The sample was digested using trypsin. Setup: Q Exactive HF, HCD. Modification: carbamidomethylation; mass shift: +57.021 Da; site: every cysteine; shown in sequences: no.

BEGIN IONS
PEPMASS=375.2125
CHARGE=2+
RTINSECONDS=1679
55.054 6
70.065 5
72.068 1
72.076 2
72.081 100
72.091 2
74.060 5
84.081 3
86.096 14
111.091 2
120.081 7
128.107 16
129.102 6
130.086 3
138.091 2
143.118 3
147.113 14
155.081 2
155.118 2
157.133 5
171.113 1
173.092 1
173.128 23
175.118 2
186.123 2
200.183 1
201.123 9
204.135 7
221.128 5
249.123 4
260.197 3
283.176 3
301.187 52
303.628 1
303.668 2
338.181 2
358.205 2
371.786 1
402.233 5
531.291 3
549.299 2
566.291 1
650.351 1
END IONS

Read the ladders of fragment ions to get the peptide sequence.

Neutral mass 748.410 Da (precursor m/z 375.2125, 2+).

The y ions, taken from the C-terminus, build up from water plus a proton (19.018):
y1 147.113: +128.095 = K
y2 204.135: +57.022 = G
y3 301.187: +97.052 = P
y4 402.233: +101.046 = T
y5 549.299: +147.066 = F
y6 650.351: +101.052 = T
What is left from the last y ion to MH+: 99.07 = V

The matching peptide is VTFTPGK; 748.412 Da is its calculated mass.

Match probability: 99%
Peak labels:
70.065 imm. P
72.081 imm. V
74.060 imm. T
84.081 imm. K-NH3
120.081 imm. F
129.102 y1-H2O
130.086 y1-NH3
147.113 y1
155.081 PG internal
173.128 a2
186.123 y2-H2O
201.123 b2
204.135 y2
221.128 TF-CO internal
249.123 TF internal
283.176 y3-H2O
301.187 y3
402.233 y4
531.291 y5-H2O
549.299 y5
650.351 y6